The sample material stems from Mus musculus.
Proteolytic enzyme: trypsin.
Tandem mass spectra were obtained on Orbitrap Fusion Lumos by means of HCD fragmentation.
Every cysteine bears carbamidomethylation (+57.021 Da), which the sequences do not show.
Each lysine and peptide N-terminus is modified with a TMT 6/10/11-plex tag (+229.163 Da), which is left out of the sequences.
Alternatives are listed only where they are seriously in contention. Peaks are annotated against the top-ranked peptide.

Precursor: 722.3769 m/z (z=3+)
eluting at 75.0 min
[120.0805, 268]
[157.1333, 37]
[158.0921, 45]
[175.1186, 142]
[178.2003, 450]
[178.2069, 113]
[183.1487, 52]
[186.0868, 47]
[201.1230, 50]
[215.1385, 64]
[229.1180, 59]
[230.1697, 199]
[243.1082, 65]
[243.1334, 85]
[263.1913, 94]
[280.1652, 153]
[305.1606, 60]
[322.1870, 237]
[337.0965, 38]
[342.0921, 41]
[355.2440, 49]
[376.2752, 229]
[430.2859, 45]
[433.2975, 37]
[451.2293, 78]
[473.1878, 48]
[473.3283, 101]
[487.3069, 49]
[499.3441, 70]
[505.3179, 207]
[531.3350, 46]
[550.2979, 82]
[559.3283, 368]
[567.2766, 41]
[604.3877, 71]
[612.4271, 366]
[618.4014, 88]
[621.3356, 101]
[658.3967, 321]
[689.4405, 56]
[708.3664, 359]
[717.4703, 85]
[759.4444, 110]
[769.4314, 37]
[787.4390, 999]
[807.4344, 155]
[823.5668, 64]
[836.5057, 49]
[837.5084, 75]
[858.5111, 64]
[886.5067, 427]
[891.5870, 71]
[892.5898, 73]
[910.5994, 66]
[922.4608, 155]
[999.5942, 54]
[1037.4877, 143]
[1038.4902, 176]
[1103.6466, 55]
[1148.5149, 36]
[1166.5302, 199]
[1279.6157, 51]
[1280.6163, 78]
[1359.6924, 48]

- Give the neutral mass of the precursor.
  It comes to 2164.109 Da, via (m/z − 1.00728) × 3.

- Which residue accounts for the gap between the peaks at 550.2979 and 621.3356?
  It works out to 71.0377, which fits alanine (A) (residue mass 71.0371).

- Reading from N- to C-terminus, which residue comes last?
  Arginine (R).

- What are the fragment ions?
  175.12: y(1), 322.19: y(2), 451.23: y(3), 550.30: y(4), 621.34: y(5), 708.37: y(6), 807.43: y(7), 922.46: y(8), 1037.49: y(9), 1166.53: y(10), 1279.62: y(11), 430.29: b(2), 559.33: b(3), 658.40: b(4), 787.44: b(5), 886.51: b(6), 999.59: b(7), 158.09: y(1)-NH3, 305.16: y(2)-NH3, 1148.51: y(10)-H2O, 769.43: b(5)-H2O, 531.34: a(3), 759.44: a(5), 858.51: a(6), 201.12: int. EV-CO, 215.14: int. LE-CO, 229.12: int. EV, 243.13: int. LE, 473.19: int. LEDD, 120.08: imm(F), 230.17: cleaved tag, 1038.49: y(9) 13C, 1280.62: y(11) 13C

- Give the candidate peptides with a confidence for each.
  1. SLEVEVLEDDVSAVEFR	firm, 99%

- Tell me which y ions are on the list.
  y1, y2, y3, y4, y5, y6, y7, y8, y9, y10 and y11.

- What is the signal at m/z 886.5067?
  The ion b(6) accounts for m/z 886.5067: the first 6 residues (SLEVEV), charge 1+.

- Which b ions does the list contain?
  b2, b3, b4, b5, b6 and b7.

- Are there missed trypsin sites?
  Missed sites: 0.